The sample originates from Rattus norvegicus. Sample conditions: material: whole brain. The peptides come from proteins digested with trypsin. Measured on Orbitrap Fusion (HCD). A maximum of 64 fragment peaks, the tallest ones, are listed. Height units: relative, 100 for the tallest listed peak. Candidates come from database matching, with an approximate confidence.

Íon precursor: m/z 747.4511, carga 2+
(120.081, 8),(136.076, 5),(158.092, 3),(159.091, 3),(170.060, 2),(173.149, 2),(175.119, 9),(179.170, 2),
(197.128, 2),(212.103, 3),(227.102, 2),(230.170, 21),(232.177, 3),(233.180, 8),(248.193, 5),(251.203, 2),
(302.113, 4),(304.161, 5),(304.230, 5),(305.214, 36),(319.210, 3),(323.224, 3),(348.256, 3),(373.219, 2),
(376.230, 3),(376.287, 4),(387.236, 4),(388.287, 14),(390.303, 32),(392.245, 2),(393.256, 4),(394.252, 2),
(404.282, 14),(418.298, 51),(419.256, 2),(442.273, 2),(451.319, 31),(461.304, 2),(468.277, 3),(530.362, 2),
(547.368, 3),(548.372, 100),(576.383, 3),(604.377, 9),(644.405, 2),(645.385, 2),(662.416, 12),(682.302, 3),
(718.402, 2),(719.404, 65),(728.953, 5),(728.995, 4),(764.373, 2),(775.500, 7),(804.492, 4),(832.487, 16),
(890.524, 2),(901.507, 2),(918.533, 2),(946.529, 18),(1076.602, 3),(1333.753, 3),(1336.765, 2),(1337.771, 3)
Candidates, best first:
1. [TMTpro]-LWDINPK[TMTpro]	very high, 99%
Intensity explained: 70%; Bond coverage: 6 of 6; Precursor neutral mass: 1492.888 Da; Order not shown by the fragments: none
What each peak is:
W immonium	159.091
int. NP	212.103
int. WD	302.113
tag ion	305.214
a1	390.303
b1	418.298
y1	451.319
y2-H2O	530.362
y2	548.372
a2	576.383
b2	604.377
y3-H2O	644.405
y3-NH3	645.385
y3	662.416
b3	719.404
y4	775.500
a4	804.492
b4	832.487
y5	890.524
a5	918.533
b5	946.529
y6	1076.602